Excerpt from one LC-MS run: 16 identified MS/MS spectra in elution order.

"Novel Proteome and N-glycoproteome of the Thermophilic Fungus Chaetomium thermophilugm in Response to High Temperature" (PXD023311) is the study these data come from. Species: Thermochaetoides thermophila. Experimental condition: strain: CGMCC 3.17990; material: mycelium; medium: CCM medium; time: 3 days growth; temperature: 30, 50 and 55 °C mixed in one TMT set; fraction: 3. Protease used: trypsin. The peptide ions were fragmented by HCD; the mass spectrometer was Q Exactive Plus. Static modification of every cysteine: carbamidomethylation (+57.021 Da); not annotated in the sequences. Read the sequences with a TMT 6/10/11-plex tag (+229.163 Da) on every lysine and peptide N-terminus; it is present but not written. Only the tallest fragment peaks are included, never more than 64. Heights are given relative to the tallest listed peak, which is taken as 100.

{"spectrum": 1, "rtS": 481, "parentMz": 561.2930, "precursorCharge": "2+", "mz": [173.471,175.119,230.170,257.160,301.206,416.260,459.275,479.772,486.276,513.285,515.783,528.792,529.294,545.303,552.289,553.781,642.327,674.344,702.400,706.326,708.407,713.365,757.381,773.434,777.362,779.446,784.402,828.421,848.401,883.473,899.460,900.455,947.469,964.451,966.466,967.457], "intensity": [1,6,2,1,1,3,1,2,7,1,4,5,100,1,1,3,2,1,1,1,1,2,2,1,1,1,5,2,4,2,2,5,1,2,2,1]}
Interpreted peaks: 175.119 -> y1; 230.170 -> tag ion; 257.160 -> y2-17; 301.206 -> b1; 416.260 -> y4; 513.285 -> b3-64; 529.294 -> p-64(2+); 545.303 -> y5; 552.289 -> p-18(2+); 642.327 -> b4-64; 674.344 -> y6; 706.326 -> b4; 713.365 -> b5-64; 757.381 -> y7-64; 777.362 -> b5; 784.402 -> b6-64; 848.401 -> b6; 883.473 -> b7-64; 947.469 -> b7
Match: AM[Oxidation]EEAAVR (0.90)
Elemental formula: C43[13C]4H81N12[15N]O16S
Matched intensity: 78%
Bonds covered: 7 of 7

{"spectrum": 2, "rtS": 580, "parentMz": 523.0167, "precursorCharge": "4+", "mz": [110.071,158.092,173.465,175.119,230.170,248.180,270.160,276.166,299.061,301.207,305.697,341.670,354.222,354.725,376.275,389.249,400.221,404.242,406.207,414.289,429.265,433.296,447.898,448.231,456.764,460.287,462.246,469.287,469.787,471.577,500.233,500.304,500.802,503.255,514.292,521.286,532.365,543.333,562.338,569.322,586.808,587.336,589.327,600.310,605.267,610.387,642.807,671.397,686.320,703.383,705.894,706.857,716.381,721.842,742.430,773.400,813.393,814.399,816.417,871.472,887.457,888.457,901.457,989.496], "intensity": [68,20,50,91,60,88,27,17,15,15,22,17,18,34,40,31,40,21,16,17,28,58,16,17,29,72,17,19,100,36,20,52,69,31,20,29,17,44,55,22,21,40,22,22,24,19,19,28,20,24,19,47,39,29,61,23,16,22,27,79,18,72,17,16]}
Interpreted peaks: 158.092 -> y1-17; 175.119 -> y1; 230.170 -> tag ion; 276.166 -> y2; 301.207 -> b1; 389.249 -> y3; 429.265 -> b2; 460.287 -> y4; 500.304 -> b3; 569.322 -> b4-18; 587.336 -> b4; 589.327 -> y5; 716.381 -> b5; 773.400 -> b6; 814.399 -> y7-17; 901.457 -> b7; 989.496 -> y9
Match: AQASEGQQAGTQNEALTR (0.99)
Elemental formula: C81[13C]4H142N27[15N]O33
Matched intensity: 27%
Bonds covered: 13 of 17

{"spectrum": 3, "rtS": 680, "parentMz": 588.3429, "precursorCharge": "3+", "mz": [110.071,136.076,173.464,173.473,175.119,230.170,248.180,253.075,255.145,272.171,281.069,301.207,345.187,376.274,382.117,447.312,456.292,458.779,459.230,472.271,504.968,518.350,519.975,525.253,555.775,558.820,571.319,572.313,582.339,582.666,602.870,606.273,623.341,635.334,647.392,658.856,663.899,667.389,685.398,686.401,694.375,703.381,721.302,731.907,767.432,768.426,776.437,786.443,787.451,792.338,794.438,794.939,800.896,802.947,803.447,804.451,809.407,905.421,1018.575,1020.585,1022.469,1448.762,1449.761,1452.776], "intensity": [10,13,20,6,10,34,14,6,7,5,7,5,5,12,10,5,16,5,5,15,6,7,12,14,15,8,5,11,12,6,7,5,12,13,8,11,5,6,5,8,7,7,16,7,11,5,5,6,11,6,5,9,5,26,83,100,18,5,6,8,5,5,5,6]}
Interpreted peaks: 230.170 -> tag ion; 301.207 -> b1; 376.274 -> y1; 447.312 -> y2; 458.779 -> b4(2+); 518.350 -> y3; 558.820 -> b6(2+); 582.339 -> p-18(3+); 582.666 -> p-17(3+); 602.870 -> y7(2+); 623.341 -> b7(2+); 647.392 -> y4; 658.856 -> b8(2+); 667.389 -> y8(2+); 694.375 -> b9(2+); 731.907 -> y9(2+); 776.437 -> y5
Match: AEEKAEEAAK (0.99)
Elemental formula: C68[13C]12H134N15[15N]3O25
Matched intensity: 21%
Bonds covered: 9 of 9

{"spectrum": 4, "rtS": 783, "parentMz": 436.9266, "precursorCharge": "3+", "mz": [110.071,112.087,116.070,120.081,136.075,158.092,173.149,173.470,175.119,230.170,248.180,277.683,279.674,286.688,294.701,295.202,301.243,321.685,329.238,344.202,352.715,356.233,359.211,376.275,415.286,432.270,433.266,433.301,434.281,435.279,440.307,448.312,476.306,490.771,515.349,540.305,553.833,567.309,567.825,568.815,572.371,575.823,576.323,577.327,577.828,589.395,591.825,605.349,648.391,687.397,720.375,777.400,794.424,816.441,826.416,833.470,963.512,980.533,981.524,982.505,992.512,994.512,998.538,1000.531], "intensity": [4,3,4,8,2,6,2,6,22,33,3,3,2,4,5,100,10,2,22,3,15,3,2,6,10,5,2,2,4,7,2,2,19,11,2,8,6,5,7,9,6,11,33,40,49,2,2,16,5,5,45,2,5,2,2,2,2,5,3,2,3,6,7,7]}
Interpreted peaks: 112.087 -> Imm-R-17; 120.081 -> Imm-F; 158.092 -> y1-17; 175.119 -> y1; 230.170 -> tag ion; 286.688 -> y3-17(2+); 295.202 -> y3(2+); 301.243 -> a1; 329.238 -> b1; 344.202 -> y4-17(2+); 352.715 -> y4(2+); 415.286 -> internal GK; 448.312 -> a2; 476.306 -> b2; 490.771 -> y6(2+); 515.349 -> y2-17; 567.825 -> b6(2+); 572.371 -> y3-17; 589.395 -> y3; 605.349 -> b3; 687.397 -> y4-17; 720.375 -> b4; 777.400 -> b5; 816.441 -> y5-17; 833.470 -> y5; 963.512 -> y6-17; 980.533 -> y6
Match: VFEDGKR (0.99)
Elemental formula: C53[13C]8H99N13[15N]2O16
Matched intensity: 58%
Bonds covered: 6 of 6

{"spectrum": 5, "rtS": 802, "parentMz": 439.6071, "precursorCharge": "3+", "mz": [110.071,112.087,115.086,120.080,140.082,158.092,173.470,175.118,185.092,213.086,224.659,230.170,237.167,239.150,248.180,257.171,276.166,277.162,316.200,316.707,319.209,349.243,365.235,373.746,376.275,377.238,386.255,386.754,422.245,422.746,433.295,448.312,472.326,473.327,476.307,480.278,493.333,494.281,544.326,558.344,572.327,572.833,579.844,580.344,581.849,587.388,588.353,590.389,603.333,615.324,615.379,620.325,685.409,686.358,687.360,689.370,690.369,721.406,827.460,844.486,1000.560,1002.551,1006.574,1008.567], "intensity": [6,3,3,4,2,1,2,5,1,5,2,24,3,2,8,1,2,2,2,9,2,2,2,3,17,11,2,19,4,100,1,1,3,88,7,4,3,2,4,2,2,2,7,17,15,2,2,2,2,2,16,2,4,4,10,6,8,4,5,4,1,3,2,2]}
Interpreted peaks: 112.087 -> Imm-R-17; 120.080 -> Imm-F; 185.092 -> internal PD-28; 213.086 -> internal PD; 230.170 -> tag ion; 237.167 -> y2(2+); 316.707 -> b3(2+); 349.243 -> a1; 365.235 -> b4(2+); 376.275 -> y1; 377.238 -> b1; 422.746 -> b5(2+); 448.312 -> a2; 473.327 -> y2; 476.307 -> b2; 588.353 -> y3; 615.379 -> b3-17; 685.409 -> y4; 827.460 -> b5-17; 844.486 -> b5
Match: FVRPDPK (0.99)
Elemental formula: C56[13C]8H103N13[15N]2O14
Matched intensity: 64%
Bonds covered: 6 of 6

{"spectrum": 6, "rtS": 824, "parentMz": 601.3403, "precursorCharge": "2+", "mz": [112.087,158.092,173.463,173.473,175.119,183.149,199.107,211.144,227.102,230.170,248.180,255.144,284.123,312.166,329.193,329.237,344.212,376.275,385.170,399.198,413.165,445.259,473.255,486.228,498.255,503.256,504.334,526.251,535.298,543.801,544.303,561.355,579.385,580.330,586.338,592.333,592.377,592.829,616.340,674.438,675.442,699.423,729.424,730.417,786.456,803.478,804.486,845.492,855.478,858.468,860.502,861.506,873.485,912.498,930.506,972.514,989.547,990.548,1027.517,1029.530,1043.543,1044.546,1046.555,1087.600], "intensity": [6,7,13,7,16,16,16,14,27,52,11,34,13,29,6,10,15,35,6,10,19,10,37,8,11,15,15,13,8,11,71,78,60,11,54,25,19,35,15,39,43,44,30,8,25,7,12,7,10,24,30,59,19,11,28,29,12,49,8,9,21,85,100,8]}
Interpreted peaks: 112.087 -> Imm-R-17; 158.092 -> y1-17; 175.119 -> y1; 230.170 -> tag ion; 255.144 -> y2-17; 312.166 -> y3-17; 329.193 -> y3; 344.212 -> b1; 399.198 -> y4-17; 445.259 -> a2; 473.255 -> b2; 486.228 -> y5-17; 503.256 -> y5; 586.338 -> b3; 592.333 -> p-18(2+); 592.829 -> p-17(2+); 616.340 -> y6; 699.423 -> b4; 729.424 -> y7; 786.456 -> b5; 845.492 -> a6; 855.478 -> b6-18; 858.468 -> y8; 873.485 -> b6; 912.498 -> b7-18; 930.506 -> b7
Match: NELISSGPR (0.99)
Elemental formula: C48[13C]4H89N14[15N]O17
Matched intensity: 36%
Bonds covered: 8 of 8

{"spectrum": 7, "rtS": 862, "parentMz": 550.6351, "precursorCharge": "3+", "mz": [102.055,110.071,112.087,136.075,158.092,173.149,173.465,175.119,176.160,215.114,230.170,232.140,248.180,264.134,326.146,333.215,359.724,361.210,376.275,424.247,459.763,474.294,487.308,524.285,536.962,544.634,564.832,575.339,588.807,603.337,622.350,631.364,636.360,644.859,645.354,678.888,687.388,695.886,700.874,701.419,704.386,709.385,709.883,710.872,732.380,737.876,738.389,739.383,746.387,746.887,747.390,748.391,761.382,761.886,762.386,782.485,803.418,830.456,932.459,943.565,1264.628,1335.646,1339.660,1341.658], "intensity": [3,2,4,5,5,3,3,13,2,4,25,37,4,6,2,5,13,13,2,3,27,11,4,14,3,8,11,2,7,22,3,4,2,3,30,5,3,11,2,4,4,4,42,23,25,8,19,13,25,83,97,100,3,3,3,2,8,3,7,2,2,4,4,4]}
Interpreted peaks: 102.055 -> Imm-E; 112.087 -> Imm-R-17; 158.092 -> y1-17; 175.119 -> y1; 215.114 -> y2-17; 230.170 -> tag ion; 232.140 -> y2; 333.215 -> a1; 359.724 -> y4(2+); 361.210 -> b1; 424.247 -> y5(2+); 459.763 -> y6(2+); 474.294 -> b2; 524.285 -> y7(2+); 544.634 -> p-18(3+); 575.339 -> a3; 588.807 -> y8(2+); 603.337 -> b3; 636.360 -> b7-18(2+); 687.388 -> internal EAEK; 700.874 -> b8-18(2+); 701.419 -> y4-17; 704.386 -> a4; 709.883 -> b8(2+); 732.380 -> b4; 738.389 -> b9(2+); 803.418 -> b5; 830.456 -> y5-17; 932.459 -> b6
Match: MIEEAEKEGR (0.99)
Elemental formula: C64[13C]8H122N16[15N]2O23S
Matched intensity: 41%
Bonds covered: 8 of 9

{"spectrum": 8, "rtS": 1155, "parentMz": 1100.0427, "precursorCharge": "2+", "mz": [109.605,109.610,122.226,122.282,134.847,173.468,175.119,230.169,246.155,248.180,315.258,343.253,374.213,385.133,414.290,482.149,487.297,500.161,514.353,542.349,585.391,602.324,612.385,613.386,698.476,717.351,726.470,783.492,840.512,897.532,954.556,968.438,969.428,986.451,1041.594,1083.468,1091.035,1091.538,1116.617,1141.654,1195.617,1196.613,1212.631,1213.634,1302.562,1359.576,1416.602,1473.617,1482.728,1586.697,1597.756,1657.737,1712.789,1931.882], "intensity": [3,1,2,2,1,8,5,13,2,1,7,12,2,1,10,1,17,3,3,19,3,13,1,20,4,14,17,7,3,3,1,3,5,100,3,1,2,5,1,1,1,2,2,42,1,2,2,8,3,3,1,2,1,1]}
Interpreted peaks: 175.119 -> y1; 230.169 -> tag ion; 246.155 -> y2; 315.258 -> a1; 343.253 -> b1; 374.213 -> y3; 385.133 -> internal DPGD; 414.290 -> b2; 487.297 -> y4; 500.161 -> internal PGDDD; 514.353 -> a3; 542.349 -> b3; 585.391 -> a4; 602.324 -> y5; 613.386 -> b4; 698.476 -> a5; 717.351 -> y6; 726.470 -> b5; 783.492 -> b6; 840.512 -> b7; 897.532 -> b8; 954.556 -> b9; 968.438 -> y9-18; 969.428 -> y9-17; 986.451 -> y9; 1041.594 -> b10; 1083.468 -> y10-18; 1091.035 -> p-18(2+); 1091.538 -> p-17(2+); 1195.617 -> b12-18; 1196.613 -> b12-17; 1213.634 -> b12; 1302.562 -> y13; 1359.576 -> y14; 1416.602 -> y15; 1473.617 -> y16; 1482.728 -> b15; 1586.697 -> y17; 1597.756 -> b16; 1657.737 -> y18; 1712.789 -> b17
Match: IAQAIGGGGSGDPGDDDLQAR (0.99)
Elemental formula: C87[13C]4H148N27[15N]O35
Matched intensity: 93%
Bonds covered: 17 of 20

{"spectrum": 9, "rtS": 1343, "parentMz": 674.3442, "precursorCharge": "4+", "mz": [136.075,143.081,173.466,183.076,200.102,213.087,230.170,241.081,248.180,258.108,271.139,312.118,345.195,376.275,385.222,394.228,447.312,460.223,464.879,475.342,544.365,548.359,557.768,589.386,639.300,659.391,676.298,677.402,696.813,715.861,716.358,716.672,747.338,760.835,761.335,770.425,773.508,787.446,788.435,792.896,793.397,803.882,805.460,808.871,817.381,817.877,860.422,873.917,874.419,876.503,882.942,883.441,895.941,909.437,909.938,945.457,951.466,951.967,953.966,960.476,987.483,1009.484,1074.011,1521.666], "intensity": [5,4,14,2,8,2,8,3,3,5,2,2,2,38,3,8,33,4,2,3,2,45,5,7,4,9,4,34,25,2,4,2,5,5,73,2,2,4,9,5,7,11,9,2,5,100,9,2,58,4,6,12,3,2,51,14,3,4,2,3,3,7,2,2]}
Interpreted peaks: 136.075 -> Imm-Y; 143.081 -> internal AA; 200.102 -> internal AQ; 230.170 -> tag ion; 258.108 -> internal QE; 271.139 -> internal AAQ; 345.195 -> b1; 376.275 -> y1; 394.228 -> y5-18(2+); 447.312 -> y2; 460.223 -> b2; 548.359 -> y3; 557.768 -> b8(2+); 639.300 -> b9(2+); 659.391 -> y4-18; 676.298 -> b4; 677.402 -> y4; 696.813 -> b10(2+); 761.335 -> b11(2+); 787.446 -> y5-18; 788.435 -> y5-17; 805.460 -> y5; 808.871 -> b12-18(2+); 817.877 -> b12(2+); 874.419 -> b13(2+); 876.503 -> y6; 909.938 -> b14(2+); 945.457 -> b15(2+); 1009.484 -> b16(2+); 1074.011 -> b17(2+); 1521.666 -> b11
Match: DDTDRAPNYDELLAAQETAK (0.99)
Elemental formula: C109[13C]8H186N28[15N]2O42
Matched intensity: 80%
Bonds covered: 15 of 19

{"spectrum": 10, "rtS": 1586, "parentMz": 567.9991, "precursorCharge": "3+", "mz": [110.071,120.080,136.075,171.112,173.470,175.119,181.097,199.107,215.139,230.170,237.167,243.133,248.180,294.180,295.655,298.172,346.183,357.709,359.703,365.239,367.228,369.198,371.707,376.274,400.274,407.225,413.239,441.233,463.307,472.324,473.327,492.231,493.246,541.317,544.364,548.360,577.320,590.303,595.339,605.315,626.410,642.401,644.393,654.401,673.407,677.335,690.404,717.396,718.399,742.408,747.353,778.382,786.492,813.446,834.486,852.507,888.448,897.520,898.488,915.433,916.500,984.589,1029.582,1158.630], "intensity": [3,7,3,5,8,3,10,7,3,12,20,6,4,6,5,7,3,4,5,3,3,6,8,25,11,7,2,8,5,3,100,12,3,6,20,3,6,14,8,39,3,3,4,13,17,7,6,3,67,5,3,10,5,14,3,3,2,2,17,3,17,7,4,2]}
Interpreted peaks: 171.112 -> internal PT-28; 181.097 -> internal PT-18; 199.107 -> internal PT; 215.139 -> internal TL; 230.170 -> tag ion; 237.167 -> y2(2+); 243.133 -> internal LE; 376.274 -> y1; 441.233 -> internal PTLE; 473.327 -> y2; 492.231 -> b2; 541.317 -> b3-64; 544.364 -> y3; 577.320 -> a3; 605.315 -> b3; 654.401 -> b4-64; 673.407 -> y4; 690.404 -> a4; 718.399 -> b4; 786.492 -> y5; 852.507 -> b6-64; 898.488 -> b6-18; 916.500 -> b6; 984.589 -> y7; 1029.582 -> b7; 1158.630 -> b8
Match: DM[Oxidation]LLPTLEAPK (0.99)
Elemental formula: C71[13C]8H134N14[15N]2O22S
Matched intensity: 69%
Bonds covered: 8 of 10

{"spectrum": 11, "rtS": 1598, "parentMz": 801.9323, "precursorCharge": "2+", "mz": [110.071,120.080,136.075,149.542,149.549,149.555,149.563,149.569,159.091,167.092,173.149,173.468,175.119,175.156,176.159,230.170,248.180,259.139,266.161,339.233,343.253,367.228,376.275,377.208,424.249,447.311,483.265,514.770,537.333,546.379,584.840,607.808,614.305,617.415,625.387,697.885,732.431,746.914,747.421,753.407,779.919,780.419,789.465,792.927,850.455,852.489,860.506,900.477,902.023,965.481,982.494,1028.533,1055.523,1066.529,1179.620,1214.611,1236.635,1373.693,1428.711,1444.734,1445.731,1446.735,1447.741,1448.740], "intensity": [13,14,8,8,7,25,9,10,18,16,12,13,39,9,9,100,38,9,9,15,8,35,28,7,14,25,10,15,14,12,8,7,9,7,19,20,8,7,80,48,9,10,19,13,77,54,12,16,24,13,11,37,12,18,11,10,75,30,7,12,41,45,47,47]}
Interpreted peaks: 110.071 -> Imm-H; 120.080 -> Imm-F; 159.091 -> Imm-W; 175.119 -> y1; 230.170 -> tag ion; 259.139 -> y2-17; 339.233 -> a1; 367.228 -> b1; 377.208 -> b5(2+); 424.249 -> b2; 514.770 -> b7(2+); 537.333 -> b3; 607.808 -> b8(2+); 753.407 -> b5; 792.927 -> p-18(2+); 850.455 -> y6; 900.477 -> b6; 965.481 -> y7; 1028.533 -> b7; 1066.529 -> y8; 1179.620 -> y9; 1214.611 -> b8; 1236.635 -> y10
Match: HGLTDFQWLTR (0.99)
Elemental formula: C71[13C]4H112N19[15N]O19
Matched intensity: 44%
Bonds covered: 9 of 10

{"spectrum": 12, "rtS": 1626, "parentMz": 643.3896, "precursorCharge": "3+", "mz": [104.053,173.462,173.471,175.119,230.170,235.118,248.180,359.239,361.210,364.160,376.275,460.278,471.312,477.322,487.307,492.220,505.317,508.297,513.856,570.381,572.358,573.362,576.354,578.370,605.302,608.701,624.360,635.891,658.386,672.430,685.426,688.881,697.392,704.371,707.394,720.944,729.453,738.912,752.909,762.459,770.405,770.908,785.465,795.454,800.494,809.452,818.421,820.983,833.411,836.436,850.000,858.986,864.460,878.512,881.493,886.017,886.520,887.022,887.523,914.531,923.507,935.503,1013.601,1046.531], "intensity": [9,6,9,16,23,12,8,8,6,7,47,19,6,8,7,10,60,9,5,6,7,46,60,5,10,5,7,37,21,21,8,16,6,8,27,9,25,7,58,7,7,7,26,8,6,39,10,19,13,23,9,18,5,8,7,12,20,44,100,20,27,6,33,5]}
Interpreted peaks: 175.119 -> y1; 230.170 -> tag ion; 359.239 -> y3; 471.312 -> b3; 513.856 -> b6(2+); 570.381 -> b4; 635.891 -> b8(2+); 658.386 -> y6; 685.426 -> b9(2+); 720.944 -> b10(2+); 785.465 -> b11(2+); 820.983 -> b12(2+)
Match: GAIVVKEDVAEALR (0.90)
Elemental formula: C80[13C]8H152N20[15N]2O25
Matched intensity: 16%
Bonds covered: 9 of 13

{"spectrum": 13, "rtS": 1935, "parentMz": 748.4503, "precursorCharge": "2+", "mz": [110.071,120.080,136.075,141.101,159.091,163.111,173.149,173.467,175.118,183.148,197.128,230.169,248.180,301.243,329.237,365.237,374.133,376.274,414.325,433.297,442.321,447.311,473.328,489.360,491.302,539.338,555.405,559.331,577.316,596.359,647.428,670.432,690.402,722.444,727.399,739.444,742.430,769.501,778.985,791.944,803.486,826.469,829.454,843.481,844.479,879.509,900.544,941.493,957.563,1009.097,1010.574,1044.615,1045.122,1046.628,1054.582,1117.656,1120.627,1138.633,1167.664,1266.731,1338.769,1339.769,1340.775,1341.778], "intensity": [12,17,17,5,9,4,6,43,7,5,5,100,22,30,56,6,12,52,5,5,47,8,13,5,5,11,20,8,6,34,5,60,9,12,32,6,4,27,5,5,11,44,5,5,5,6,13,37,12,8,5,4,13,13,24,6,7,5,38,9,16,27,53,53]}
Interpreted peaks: 136.075 -> Imm-Y; 230.169 -> tag ion; 301.243 -> a1; 329.237 -> b1; 376.274 -> y1; 414.325 -> a2; 442.321 -> b2; 539.338 -> y2; 555.405 -> b3; 596.359 -> y3; 670.432 -> b4; 727.399 -> y4; 739.444 -> p-18(2+); 769.501 -> b5; 826.469 -> y5; 900.544 -> b6; 941.493 -> y6; 957.563 -> b7; 1054.582 -> y7; 1120.627 -> b8; 1167.664 -> y8
Match: VLIDVMGYK (0.99)
Elemental formula: C64[13C]8H120N12[15N]2O17S
Matched intensity: 58%
Bonds covered: 8 of 8

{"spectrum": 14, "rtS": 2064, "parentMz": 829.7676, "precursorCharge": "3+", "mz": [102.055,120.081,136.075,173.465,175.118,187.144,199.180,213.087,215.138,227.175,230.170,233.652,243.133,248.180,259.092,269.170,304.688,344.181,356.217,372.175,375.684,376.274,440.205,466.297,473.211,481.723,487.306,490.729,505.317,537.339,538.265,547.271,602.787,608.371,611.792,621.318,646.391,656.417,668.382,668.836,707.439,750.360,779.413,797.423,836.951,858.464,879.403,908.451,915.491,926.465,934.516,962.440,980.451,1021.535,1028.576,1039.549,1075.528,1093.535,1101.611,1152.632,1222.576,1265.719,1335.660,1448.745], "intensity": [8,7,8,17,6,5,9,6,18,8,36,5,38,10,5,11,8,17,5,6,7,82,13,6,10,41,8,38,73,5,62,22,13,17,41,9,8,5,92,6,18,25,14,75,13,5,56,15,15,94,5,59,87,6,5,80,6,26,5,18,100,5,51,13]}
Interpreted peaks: 102.055 -> Imm-E; 136.075 -> Imm-Y; 187.144 -> internal TL-28; 199.180 -> internal LI-28; 215.138 -> internal TL; 227.175 -> internal LI; 230.170 -> tag ion; 243.133 -> internal LE; 259.092 -> internal EE; 344.181 -> internal ETL; 356.217 -> internal LEL; 372.175 -> internal IEE; 376.274 -> y1; 487.306 -> y2-18; 505.317 -> y2; 621.318 -> b3; 668.382 -> y3; 750.360 -> b4; 779.413 -> y4-18; 797.423 -> y4; 879.403 -> b5; 908.451 -> y5-18; 926.465 -> y5; 962.440 -> b6-18; 980.451 -> b6; 1021.535 -> y6-18; 1039.549 -> y6; 1075.528 -> b7-18; 1093.535 -> b7; 1152.632 -> y7; 1222.576 -> b8; 1265.719 -> y8; 1335.660 -> b9; 1448.745 -> b10
Match: YNNEETLELIIEEYEK (0.99)
Elemental formula: C106[13C]8H177N21[15N]2O38
Matched intensity: 73%
Bonds covered: 13 of 15

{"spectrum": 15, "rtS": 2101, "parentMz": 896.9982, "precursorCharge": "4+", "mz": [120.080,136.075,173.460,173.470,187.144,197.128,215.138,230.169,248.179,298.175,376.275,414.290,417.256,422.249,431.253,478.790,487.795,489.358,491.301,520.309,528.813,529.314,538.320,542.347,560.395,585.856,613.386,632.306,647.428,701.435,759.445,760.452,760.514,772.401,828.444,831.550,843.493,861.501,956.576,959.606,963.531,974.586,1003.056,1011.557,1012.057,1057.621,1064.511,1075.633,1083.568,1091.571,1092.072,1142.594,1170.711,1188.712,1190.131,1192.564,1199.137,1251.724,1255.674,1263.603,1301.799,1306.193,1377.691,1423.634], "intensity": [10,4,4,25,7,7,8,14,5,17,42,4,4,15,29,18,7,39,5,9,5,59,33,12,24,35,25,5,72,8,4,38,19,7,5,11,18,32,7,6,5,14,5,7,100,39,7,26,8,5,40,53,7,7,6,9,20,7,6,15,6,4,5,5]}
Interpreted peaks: 120.080 -> Imm-F; 136.075 -> Imm-Y; 187.144 -> internal TL-28; 197.128 -> internal TL-18; 215.138 -> internal TL; 230.169 -> tag ion; 376.275 -> y1; 414.290 -> b2; 489.358 -> y2; 542.347 -> b3; 560.395 -> y3; 613.386 -> b4; 647.428 -> y4; 760.452 -> b5; 760.514 -> y5; 772.401 -> internal PSDKD; 831.550 -> y6; 843.493 -> b6-18; 861.501 -> b6; 956.576 -> b7-18; 959.606 -> y7; 963.531 -> y13(2+); 974.586 -> b7; 1003.056 -> y14-18(2+); 1012.057 -> y14(2+); 1057.621 -> b8-18; 1075.633 -> b8; 1083.568 -> y15-17(2+); 1092.072 -> y15(2+); 1142.594 -> y16(2+); 1170.711 -> b9-18; 1188.712 -> b9; 1190.131 -> y17-18(2+); 1199.137 -> y17(2+); 1255.674 -> y18(2+); 1301.799 -> b10; 1306.193 -> y19(2+)
Match: ALQAFTLTLLTCPSDKDYEQAISALK (0.99)
Elemental formula: C153[13C]12H269N34[15N]3O48S
Matched intensity: 68%
Bonds covered: 19 of 25

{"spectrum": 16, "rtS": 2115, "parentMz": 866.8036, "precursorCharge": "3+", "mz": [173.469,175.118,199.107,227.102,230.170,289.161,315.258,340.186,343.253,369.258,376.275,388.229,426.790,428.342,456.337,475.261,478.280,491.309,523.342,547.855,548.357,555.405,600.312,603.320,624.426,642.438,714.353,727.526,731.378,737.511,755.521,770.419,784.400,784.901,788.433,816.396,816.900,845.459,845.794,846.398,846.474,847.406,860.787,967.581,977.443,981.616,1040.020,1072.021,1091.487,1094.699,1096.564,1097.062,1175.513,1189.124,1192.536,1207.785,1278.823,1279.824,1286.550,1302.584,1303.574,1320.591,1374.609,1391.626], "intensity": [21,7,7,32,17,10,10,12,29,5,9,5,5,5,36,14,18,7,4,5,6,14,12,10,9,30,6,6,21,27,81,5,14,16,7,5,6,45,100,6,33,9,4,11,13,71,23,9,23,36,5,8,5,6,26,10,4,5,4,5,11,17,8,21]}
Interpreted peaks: 175.118 -> y1; 199.107 -> internal PE-28; 227.102 -> internal PE; 230.170 -> tag ion; 289.161 -> y2; 315.258 -> a1; 340.186 -> internal LPE; 343.253 -> b1; 388.229 -> y3; 428.342 -> a2; 456.337 -> b2; 475.261 -> y4; 555.405 -> b3; 603.320 -> y5; 624.426 -> b4-18; 642.438 -> b4; 714.353 -> y6-17; 727.526 -> a5; 731.378 -> y6; 737.511 -> b5-18; 755.521 -> b5; 846.398 -> y7; 977.443 -> y8; 981.616 -> b7; 1091.487 -> y9; 1094.699 -> b8; 1175.513 -> y10-17; 1192.536 -> y10; 1207.785 -> b9; 1278.823 -> b10; 1279.824 -> b10 13C; 1302.584 -> y11-18; 1303.574 -> y11-17; 1320.591 -> y11; 1374.609 -> y12-17; 1391.626 -> y12
Match: LLVSLPELIAQTNMDQQSVNR (0.99)
Elemental formula: C109[13C]4H193N30[15N]O36S
Matched intensity: 62%
Bonds covered: 19 of 20